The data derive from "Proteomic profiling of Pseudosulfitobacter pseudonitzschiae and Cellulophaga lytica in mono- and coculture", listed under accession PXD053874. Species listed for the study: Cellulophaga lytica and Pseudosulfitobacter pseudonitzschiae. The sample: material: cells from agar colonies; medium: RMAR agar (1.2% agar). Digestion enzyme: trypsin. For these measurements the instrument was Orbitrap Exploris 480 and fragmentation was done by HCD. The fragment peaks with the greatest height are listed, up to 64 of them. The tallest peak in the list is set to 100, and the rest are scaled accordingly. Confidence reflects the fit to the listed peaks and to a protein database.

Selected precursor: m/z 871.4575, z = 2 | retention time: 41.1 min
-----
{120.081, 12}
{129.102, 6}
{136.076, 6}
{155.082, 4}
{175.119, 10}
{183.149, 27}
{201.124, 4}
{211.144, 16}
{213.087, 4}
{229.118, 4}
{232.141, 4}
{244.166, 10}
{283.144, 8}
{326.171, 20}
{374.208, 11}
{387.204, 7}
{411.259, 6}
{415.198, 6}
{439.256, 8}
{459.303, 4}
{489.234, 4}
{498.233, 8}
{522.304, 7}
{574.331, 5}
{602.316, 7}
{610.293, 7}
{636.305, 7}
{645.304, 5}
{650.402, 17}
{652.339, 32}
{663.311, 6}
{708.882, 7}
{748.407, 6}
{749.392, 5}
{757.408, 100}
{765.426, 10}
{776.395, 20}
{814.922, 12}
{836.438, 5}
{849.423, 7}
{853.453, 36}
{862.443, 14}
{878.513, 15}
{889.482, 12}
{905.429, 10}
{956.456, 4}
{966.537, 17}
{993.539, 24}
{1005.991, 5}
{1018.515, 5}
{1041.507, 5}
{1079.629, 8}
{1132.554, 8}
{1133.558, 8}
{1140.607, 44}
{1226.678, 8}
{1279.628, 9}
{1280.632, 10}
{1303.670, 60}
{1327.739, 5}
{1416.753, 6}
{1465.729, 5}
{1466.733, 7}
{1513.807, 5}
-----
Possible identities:
#1 LDPIYFDLDKSFIR, 0.90
Modified residues: none
Bond coverage: 11 of 13
Organism: Cellulophaga lytica
Stretches of unproven order: S11-I13
Labelled peaks: 757.408 -> y12++, 1303.670 -> y10, 1140.607 -> y9, 652.339 -> y10++, 183.149 -> internal PI-CO, 993.539 -> y8, 326.171 -> b3, 650.402 -> y5, 211.144 -> internal PI, 878.513 -> y7, 814.922 -> y13++, 120.081 -> imm F, 374.208 -> internal PIY, 175.119 -> y1, 765.426 -> y6, 439.256 -> b4, 522.304 -> y4, 602.316 -> b5, 636.305 -> internal PIYFD, 708.882 -> y11++, 1416.753 -> y11, 136.076 -> imm Y, 411.259 -> a4, 748.407 -> y6-NH3, 1513.807 -> y12, 749.392 -> b6, 201.124 -> a2, 229.118 -> b2, 489.234 -> internal DPIY, 213.087 -> internal DP